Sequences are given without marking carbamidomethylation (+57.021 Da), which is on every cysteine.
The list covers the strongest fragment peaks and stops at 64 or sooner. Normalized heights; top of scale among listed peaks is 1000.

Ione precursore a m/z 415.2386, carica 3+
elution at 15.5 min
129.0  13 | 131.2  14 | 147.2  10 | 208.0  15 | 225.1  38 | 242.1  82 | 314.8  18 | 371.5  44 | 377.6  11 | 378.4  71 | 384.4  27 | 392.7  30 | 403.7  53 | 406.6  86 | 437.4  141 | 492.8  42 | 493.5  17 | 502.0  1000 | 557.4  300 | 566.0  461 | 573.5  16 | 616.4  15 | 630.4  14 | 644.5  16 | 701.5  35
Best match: IQETRPLSATK (confident)
Precursor mass error: +0.6 ppm
Share of listed intensity explained: 74%
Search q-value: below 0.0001
Organism: Staphylococcus aureus
Fragment matches: y4 at 406.6, y6 at 616.4, y8^2 at 437.4, y9^2 at 502.0, y10^2 at 566.0, b2 at 242.1, b3 at 371.5, y9-H2O^2 at 492.8, b2-NH3 at 225.1

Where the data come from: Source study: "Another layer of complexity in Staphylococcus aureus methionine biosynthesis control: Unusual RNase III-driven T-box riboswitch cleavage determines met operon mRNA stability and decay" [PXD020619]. The biological material was derived from Staphylococcus aureus subsp. aureus str. Newman. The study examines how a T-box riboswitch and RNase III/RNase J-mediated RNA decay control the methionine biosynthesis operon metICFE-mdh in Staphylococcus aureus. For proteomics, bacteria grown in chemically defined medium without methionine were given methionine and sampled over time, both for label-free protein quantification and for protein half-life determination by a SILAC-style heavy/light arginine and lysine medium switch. Experimental condition: strain: Newman; material: cells; medium: chemically defined medium without methionine; treatment: methionine addition after methionine deprivation; dose: 10 mM methionine; time: 240 min after methionine addition; method: Orbitrap Elite, label-free. Protease for the digest: trypsin. Fragmentation mode: CID. Fragments were measured at unit resolution, so match them within 0.5 m/z.